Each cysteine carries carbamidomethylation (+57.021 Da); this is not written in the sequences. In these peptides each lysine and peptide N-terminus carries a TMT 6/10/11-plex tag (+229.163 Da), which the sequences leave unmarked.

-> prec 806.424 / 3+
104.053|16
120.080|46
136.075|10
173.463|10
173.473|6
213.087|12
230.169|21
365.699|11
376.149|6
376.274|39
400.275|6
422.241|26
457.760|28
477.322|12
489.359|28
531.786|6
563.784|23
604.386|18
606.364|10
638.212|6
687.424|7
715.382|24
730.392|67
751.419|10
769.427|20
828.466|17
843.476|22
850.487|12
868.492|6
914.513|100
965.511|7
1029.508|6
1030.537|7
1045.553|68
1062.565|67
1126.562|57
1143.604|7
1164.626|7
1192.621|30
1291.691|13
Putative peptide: GISQDLAMFVPDYM(ox)DIK
Est. probability: 90%
Alternative assignments: n/a
Elemental formula: C103[13C]8H175N21[15N]2O32S2
Calculated mass: 2416.2424 Da
Bonds covered: 12 of 16
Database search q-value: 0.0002
Protein: Uncharacterized protein (CTHT_0017340, G0S2I4)
Protein positions: 257-273
Taxon: Chaetomium thermophilum
Measured neutral mass: 2416.250 Da
Stretches of unproven order: G1-I2, S3-D5, D12-Y13
Fragment ions: 104.05 = Imm-M | 120.08 = Imm-F | 136.08 = Imm-Y | 213.09 = internal PD | 230.17 = tag ion | 376.15 = internal PDY | 376.27 = y1 | 400.28 = b2 | 489.36 = y2 | 531.79 = y7-CH4SO++ | 563.78 = y7++ | 604.39 = y3 | 638.21 = internal PDYM(ox)D | 687.42 = y4-CH4SO | 730.39 = b5 | 751.42 = y4 | 843.48 = b6 | 850.49 = y5-CH4SO | 914.51 = b7 | 965.51 = y6-CH4SO | 1029.51 = y6 | 1045.55 = b8 | 1062.57 = y7-CH4SO | 1126.56 = y7 | 1164.63 = a9 | 1192.62 = b9 | 1291.69 = b10

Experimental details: The sample under study is from Thermochaetoides thermophila. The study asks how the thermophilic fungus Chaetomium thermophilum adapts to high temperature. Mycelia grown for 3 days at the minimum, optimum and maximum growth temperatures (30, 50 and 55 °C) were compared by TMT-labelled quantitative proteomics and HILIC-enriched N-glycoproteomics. The digest was prepared with trypsin. The peptide ions were fragmented by HCD; the mass spectrometer was Q Exactive Plus.